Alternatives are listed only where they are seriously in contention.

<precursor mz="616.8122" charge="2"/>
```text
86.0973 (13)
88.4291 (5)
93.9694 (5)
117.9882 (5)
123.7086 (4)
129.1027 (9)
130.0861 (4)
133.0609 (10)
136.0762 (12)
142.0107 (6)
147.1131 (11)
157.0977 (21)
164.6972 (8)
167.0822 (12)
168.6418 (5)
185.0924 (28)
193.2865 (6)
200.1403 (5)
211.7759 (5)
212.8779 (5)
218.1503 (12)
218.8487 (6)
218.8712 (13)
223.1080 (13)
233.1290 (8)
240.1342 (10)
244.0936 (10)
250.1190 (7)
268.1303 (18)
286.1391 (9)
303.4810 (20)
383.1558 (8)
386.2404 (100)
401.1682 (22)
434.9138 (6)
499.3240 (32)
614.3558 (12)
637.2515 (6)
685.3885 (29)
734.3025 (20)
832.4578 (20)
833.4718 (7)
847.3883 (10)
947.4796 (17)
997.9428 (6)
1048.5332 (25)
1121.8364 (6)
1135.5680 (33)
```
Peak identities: 386.2404: y4+ | 1135.5680: y11+ | 499.3240: y5+ | 685.3885: y7+ | 185.0924: b2+ | 1048.5332: y10+ | 401.1682: b4+ | 157.0977: a2+ | 734.3025: b7+ | 832.4578: y8+ | 268.1303: b3-H2O+ | 947.4796: y9+ | 86.0973: immonium L/I | 218.1503: y2+ | 167.0822: b2-H2O+ | 614.3558: y6+ | 147.1131: y1+ | 240.1342: internal PAA | 847.3883: b8+ | 129.1027: y1-H2O+ | 286.1391: b3+ | 383.1558: b4-H2O+ | 200.1403: y2-H2O+ | 130.0861: y1-NH3+
Best candidate: PSTDFADIPAAK [99%]
Calculated mass: 1231.6085 Da | Mass error: +1.1 ppm | Intensity explained: 73% | Protein: Deoxyuridine 5'-triphosphate nucleotidohydrolase (dUTPase, Q9V3I1) | Position in protein: 2-13 | Taxon: Drosophila melanogaster

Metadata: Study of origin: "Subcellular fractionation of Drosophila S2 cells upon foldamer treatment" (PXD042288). The material is from Drosophila melanogaster. Sample conditions: material: cultured cells; medium: Schneider's Drosophila medium; time: 48 h. Peptides were generated by digestion with trypsin. MS instrument: Q Exactive HF | fragmentation: HCD.